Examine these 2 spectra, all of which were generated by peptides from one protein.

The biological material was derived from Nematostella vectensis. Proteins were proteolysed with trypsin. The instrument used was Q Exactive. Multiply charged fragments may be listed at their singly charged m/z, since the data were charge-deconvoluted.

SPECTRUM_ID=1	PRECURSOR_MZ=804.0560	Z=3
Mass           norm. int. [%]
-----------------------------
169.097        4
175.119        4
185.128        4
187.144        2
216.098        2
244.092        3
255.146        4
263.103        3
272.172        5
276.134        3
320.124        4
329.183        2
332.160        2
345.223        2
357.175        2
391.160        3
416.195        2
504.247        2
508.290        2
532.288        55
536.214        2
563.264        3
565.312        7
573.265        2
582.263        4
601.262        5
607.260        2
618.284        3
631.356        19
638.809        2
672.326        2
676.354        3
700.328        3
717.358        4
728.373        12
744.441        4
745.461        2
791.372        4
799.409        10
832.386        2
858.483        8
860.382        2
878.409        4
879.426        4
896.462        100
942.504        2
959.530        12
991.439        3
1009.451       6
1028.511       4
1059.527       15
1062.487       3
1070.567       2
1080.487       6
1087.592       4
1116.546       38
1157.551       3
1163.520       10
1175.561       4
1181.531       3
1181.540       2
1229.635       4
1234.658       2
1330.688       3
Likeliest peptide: LAAC[Carbamidomethyl]FLDSMATLGYPAYGYGIR
Match confidence: 99%
Labelled peaks: 175.119 (y1); 345.223 (y3); 508.290 (y4); 565.312 (y5); 728.373 (y6); 799.409 (y7); 896.462 (y8); 1059.527 (y9); 1116.546 (y10); 1229.635 (y11); 1330.688 (y12); 185.128 (b2); 416.195 (b4); 563.264 (b5); 676.354 (b6); 791.372 (b7); 878.409 (b8); 1009.451 (b9); 1080.487 (b10); 1181.531 (b11); 879.426 (y8-NH3); 991.439 (b9-H2O); 1062.487 (b10-H2O); 1163.520 (b11-H2O); 169.097 (internal-PA); 332.160 (internal-YPA); 536.214 (internal-C[Carbamidomethyl]FLD)

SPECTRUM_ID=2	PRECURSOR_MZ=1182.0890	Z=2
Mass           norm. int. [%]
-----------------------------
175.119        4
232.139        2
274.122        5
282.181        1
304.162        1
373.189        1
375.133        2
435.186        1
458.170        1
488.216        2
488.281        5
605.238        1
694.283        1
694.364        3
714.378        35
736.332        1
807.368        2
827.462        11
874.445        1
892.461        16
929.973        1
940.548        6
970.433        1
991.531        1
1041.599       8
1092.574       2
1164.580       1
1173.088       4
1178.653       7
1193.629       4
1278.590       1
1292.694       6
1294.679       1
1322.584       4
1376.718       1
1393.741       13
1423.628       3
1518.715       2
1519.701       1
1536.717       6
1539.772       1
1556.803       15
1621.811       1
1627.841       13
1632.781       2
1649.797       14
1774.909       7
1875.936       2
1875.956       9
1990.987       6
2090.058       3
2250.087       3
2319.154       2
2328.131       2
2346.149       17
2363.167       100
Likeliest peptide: IC[Carbamidomethyl]VDTFAYTNHTLLPEALER
Match confidence: 99%
Labelled peaks: 175.119 (y1); 304.162 (y2); 488.281 (y4); 714.378 (y6); 827.462 (y7); 940.548 (y8); 1041.599 (y9); 1178.653 (y10); 1292.694 (y11); 1393.741 (y12); 1556.803 (y13); 1627.841 (y14); 1774.909 (y15); 1875.956 (y16); 1990.987 (y17); 2090.058 (y18); 2250.087 (y19); 274.122 (b2); 373.189 (b3); 488.216 (b4); 736.332 (b6); 807.368 (b7); 970.433 (b8); 1322.584 (b11); 1423.628 (b12); 1536.717 (b13); 1649.797 (b14); 1376.718 (y12-NH3); 1539.772 (y13-NH3); 929.973 (y16-NH3 2+); 1518.715 (b13-H2O); 1519.701 (b13-NH3); 1632.781 (b14-NH3); 1621.811 (a14); 1173.088 (precursor-H2O 2+); 2363.167 (precursor); 375.133 (internal-C[Carbamidomethyl]VD); 435.186 (internal-DTFA)

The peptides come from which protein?
Alpha-1,4 glucan phosphorylase (NEMVEDRAFT_v1g246875, A7SR65).

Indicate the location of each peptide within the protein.
LAACFLDSMATLGYPAYGYGIR (141-162), ICVDTFAYTNHTLLPEALER (372-391).

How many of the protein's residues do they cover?
The sequence coverage is 42 of 796 residues, equal to 5%.